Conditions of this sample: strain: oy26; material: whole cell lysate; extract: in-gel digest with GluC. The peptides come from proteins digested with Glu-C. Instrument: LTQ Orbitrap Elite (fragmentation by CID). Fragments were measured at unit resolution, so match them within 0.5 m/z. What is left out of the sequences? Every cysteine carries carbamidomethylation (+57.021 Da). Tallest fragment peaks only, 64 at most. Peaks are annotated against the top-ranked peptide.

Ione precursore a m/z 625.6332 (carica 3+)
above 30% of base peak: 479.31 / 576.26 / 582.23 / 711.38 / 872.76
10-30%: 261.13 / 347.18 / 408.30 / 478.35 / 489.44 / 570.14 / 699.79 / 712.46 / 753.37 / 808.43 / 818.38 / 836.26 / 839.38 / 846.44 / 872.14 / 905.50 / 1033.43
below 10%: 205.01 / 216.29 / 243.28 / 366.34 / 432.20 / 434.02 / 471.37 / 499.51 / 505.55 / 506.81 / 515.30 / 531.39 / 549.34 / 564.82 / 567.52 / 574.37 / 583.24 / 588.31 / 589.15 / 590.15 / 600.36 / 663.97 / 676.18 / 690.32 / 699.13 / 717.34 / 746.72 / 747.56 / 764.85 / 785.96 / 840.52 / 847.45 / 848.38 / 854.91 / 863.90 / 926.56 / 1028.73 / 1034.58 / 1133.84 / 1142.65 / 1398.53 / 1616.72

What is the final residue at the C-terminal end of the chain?
Leucine or isoleucine (L/I).

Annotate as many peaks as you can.
b16++ (872.76) | b6 (711.38) | b13++ (699.79) | y15++ (836.26) | y3 (347.18) | b7 (839.38) | b6 isotope (712.46) | b15++ (808.43) | y4 (478.35) | b9-H2O++ (505.55) | y5 (549.34) | b10 (1142.65) | b14++ (764.85) | b2 (205.01) | b7 isotope (840.52) | y2-NH3 (243.28) | b12++ (663.97) | b13-H2O++ (690.32) | y5-H2O (531.39) | b8 (926.56)

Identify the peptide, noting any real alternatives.
* GFEDYVQSTDIAAMSKL (0.99)

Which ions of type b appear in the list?
b2, b6, b7, b8, b10, b12, b13, b14, b15 and b16.

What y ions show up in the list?
y3, y4, y5 and y15.

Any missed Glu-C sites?
1, after E3.

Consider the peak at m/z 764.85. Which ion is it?
What appears at m/z 764.85 is b14++, namely the first 14 residues (GFEDYVQSTDIAAM), charge 2+.